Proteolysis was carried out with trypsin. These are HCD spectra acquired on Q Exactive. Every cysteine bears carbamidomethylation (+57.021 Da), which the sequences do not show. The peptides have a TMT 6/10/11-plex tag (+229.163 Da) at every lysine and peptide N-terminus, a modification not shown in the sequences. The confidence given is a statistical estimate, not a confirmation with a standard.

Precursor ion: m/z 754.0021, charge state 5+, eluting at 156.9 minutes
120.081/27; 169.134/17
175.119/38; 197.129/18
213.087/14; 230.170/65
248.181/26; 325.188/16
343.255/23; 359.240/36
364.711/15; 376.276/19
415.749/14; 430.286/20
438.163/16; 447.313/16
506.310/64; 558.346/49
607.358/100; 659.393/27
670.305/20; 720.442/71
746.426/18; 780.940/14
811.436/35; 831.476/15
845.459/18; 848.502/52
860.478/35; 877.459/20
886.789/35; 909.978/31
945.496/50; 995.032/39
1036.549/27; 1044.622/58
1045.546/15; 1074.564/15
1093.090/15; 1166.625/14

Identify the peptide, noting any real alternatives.
LSQTSNVDKEEEAVTIEM[Oxidation]NEPVQLTFALR, 90%

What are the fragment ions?
y5 607.358 | y6 720.442 | cleaved tag 230.170 | y4 506.310 | y9 1044.622 | y7 848.502 | b13^2 945.496 | b3 558.346 | b14^2 995.032 | y1 175.119 | y3 359.240 | b6 860.478 | b12^2 909.978 | immonium F 120.081 | b4 659.393 | b1 343.255 | b2 430.286 | internal-PV 197.129 | b5 746.426 | b11^2 845.459 | internal-PV-CO 169.134 | internal-PVQ 325.188 | b8 1074.564 | y7-NH3 831.476 | b16-H2O^2 1093.090 | y7-H2O^2 415.749 | b10^2 780.940 | b17^2 1166.625